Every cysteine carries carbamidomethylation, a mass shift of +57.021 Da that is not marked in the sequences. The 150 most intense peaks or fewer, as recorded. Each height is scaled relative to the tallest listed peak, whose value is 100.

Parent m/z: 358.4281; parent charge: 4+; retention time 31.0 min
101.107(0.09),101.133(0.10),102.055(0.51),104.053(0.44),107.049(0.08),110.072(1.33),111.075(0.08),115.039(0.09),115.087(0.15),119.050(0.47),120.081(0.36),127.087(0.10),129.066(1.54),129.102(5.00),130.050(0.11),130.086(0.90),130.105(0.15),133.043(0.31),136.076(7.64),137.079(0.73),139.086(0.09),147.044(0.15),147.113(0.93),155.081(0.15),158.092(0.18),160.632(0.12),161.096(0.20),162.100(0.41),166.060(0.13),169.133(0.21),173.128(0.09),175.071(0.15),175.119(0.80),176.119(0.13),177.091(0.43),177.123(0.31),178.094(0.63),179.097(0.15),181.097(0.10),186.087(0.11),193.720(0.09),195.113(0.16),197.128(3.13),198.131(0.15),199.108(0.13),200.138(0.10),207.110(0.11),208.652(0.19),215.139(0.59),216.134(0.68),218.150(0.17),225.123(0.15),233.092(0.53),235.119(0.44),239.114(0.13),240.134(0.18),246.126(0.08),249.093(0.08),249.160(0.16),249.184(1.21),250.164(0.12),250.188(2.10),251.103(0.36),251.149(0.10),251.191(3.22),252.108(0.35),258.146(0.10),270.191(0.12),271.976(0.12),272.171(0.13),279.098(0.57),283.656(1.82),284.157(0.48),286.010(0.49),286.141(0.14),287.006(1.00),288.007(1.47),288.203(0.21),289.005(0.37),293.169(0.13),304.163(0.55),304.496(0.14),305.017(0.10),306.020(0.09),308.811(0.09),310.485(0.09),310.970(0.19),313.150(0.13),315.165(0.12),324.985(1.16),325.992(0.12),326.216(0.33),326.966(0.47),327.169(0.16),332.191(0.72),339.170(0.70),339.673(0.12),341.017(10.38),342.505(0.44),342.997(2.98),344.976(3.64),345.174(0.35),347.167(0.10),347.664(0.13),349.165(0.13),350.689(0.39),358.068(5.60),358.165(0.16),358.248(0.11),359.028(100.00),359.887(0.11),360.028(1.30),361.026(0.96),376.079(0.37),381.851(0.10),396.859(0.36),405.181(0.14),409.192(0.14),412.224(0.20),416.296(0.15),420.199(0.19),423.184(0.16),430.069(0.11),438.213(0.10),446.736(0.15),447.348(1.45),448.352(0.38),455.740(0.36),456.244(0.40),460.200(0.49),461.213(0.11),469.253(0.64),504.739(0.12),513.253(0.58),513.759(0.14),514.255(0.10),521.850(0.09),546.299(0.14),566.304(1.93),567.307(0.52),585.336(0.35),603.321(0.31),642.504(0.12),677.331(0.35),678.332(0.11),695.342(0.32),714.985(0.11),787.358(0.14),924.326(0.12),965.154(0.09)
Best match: EIYDSKEPHNAK
Certainty: 99%
Chemical formula: C62H95N17O22
Monoisotopic mass: 1429.6838 Da
Explained intensity: 16%
From protein: Dynein axonemal heavy chain 12 (DNAH12, Q6ZR08)
Neutral mass: 1429.683 Da
Order taken from the database: E1-I2
Annotated peaks:
101.107	imm. K
102.055	a1
110.072	imm. H
111.075	imm. H M+1
129.102	y1-H2O
130.086	y1-NH3
130.105	y1-H2O M+1
136.076	imm. Y
137.079	imm. Y M+1
147.113	y1
200.138	y2-H2O
215.139	a2
218.150	y2
225.123	b2-H2O
283.656	y5^2
284.157	y5^2 M+1
304.163	y8^3
304.496	y8^3 M+1
315.165	y3-NH3
327.169	internal SKE-H2O
332.191	y3
339.170	y6-H2O^2
339.673	y6-H2O^2 M+1
342.505	y9^3
345.174	internal SKE
396.859	y10^3
412.224	y7^2
420.199	internal PHNA
446.736	y8-H2O^2
455.740	y8^2
456.244	y8^2 M+1
460.200	internal DSKE
469.253	y4
504.739	y9-NH3^2
513.253	y9^2
513.759	y9^2 M+1
566.304	y5
567.307	y5 M+1
677.331	y6-H2O
678.332	y6-H2O M+1
695.342	y6

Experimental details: Sample species: Homo sapiens. Sample conditions: material: ejaculated spermatozoa. The proteins underwent trypsin digestion. Ion dissociation was performed by HCD.